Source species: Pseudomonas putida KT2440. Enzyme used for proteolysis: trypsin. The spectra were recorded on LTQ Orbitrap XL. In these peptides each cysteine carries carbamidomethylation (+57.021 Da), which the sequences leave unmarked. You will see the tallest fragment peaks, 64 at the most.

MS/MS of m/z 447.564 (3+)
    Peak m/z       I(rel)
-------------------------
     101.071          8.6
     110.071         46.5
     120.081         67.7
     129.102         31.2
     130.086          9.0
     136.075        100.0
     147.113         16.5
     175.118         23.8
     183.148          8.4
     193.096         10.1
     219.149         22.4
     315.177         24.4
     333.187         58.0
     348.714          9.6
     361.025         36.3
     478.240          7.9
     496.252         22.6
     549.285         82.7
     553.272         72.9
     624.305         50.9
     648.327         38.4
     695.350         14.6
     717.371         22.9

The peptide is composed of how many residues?
12 residues in total.

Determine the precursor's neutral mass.
1339.670 Da; that is (m/z − 1.00728) times 3.

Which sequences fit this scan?
1. KCLFPAAGYGTR - 0.99

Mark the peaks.
immonium F 120.08; immonium Y 136.08; y1 175.12; b3-17^2 193.10; y3-18 315.18; y3 333.19; y4-18 478.24; y4 496.25; b4 549.29; y5 553.27; y6 624.31; y7 695.35; b6 717.37